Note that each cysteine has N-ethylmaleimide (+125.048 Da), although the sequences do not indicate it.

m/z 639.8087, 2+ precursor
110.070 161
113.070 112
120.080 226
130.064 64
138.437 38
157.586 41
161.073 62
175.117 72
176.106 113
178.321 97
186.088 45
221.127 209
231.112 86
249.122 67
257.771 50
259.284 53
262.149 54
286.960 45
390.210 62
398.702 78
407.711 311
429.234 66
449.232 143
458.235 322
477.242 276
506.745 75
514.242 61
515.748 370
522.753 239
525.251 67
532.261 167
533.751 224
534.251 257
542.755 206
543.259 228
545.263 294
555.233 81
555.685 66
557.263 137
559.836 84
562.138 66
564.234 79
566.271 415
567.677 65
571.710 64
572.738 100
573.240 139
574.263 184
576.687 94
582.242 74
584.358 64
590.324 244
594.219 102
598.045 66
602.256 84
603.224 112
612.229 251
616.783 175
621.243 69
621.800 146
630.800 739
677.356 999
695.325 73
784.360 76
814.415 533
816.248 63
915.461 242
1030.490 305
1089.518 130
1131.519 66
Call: FTDTHSLSQSR, probability 99%
Elemental formula: C53H83N17O20 | Calculated monoisotopic mass: 1277.6000 Da | Precursor error: +2.2 ppm | Matched intensity: 58% | Observed mass: 1277.603 Da | Residues the ladder does not order: none
Fragment matches: 175.12 = y1 +R; 262.15 = y2 +S; 390.21 = y3 +Q; 477.24 = y4 +S; 590.32 = y5 +L; 677.36 = y6 +S; 814.42 = y7 +H; 407.71 = y7++; 915.46 = y8 +T; 458.24 = y8++; 1030.49 = y9 +D; 515.75 = y9++; 566.27 = y10++ +T; 249.12 = b2 +FT; 602.26 = b5 +DTH; 398.70 = y7-H2O++; 449.23 = y8-H2O++; 506.75 = y9-H2O++; 557.26 = y10-H2O++; 231.11 = b2-H2O; 784.36 = b7-H2O; 221.13 = a2; 574.26 = a5; 630.80 = parent-H2O++; 110.07 = imm. H; 120.08 = imm. F

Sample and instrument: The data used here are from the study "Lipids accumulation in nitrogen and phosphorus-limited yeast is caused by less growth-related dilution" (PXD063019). Species listed for the study: Yarrowia lipolytica and Rhodotorula toruloides. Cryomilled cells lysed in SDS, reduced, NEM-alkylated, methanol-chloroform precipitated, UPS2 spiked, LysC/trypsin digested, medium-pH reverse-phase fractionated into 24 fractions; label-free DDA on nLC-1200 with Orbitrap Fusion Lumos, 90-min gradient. Recorded for this sample: strain: IFO0880; material: cells; method: label-free data-dependent acquisition, Orbitrap Fusion Lumos. Protein digestion was performed with trypsin. Peptide fragmentation: HCD.